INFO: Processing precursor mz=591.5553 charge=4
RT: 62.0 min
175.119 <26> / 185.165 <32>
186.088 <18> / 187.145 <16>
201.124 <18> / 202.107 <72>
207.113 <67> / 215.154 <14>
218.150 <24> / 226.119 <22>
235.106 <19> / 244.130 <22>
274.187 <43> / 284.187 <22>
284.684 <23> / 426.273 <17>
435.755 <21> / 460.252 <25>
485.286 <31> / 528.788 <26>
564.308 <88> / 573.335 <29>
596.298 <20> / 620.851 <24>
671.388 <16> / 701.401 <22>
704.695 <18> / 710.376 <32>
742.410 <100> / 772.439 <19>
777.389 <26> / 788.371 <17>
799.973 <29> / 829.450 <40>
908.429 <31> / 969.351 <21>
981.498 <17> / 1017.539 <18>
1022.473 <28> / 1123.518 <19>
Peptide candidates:
- AYSLRDAMNTLAADKPQ[Deamidated]AAGVAK (confidence 0.80)
What each peak is:
175.119 <26> n/a / 185.165 <32> n/a
186.088 <18> n/a / 187.145 <16> n/a
201.124 <18> y2-NH3 / 202.107 <72> n/a
207.113 <67> a2 / 215.154 <14> n/a
218.150 <24> y2 / 226.119 <22> n/a
235.106 <19> b2 / 244.130 <22> int DK
274.187 <43> n/a / 284.187 <22> n/a
284.684 <23> n/a / 426.273 <17> n/a
435.755 <21> y9 2+ / 460.252 <25> n/a
485.286 <31> n/a / 528.788 <26> y11 2+
564.308 <88> y12 2+ / 573.335 <29> n/a
596.298 <20> n/a / 620.851 <24> y13 2+
671.388 <16> n/a / 701.401 <22> n/a
704.695 <18> n/a / 710.376 <32> y21 3+
742.410 <100> y8 / 772.439 <19> n/a
777.389 <26> b7 / 788.371 <17> n/a
799.973 <29> n/a / 829.450 <40> n/a
908.429 <31> b8 / 969.351 <21> n/a
981.498 <17> n/a / 1017.539 <18> n/a
1022.473 <28> b9 / 1123.518 <19> b10

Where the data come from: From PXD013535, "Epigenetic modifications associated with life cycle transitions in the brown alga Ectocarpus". Taxonomy: Ectocarpus siliculosus. The sample: strain: Ec32; material: histones from isolated nuclei; extract: acid-extracted histones, SDS-PAGE gel band, protease digest. Digestion enzyme: trypsin. Data were collected with HCD fragmentation on Q Exactive HF-X.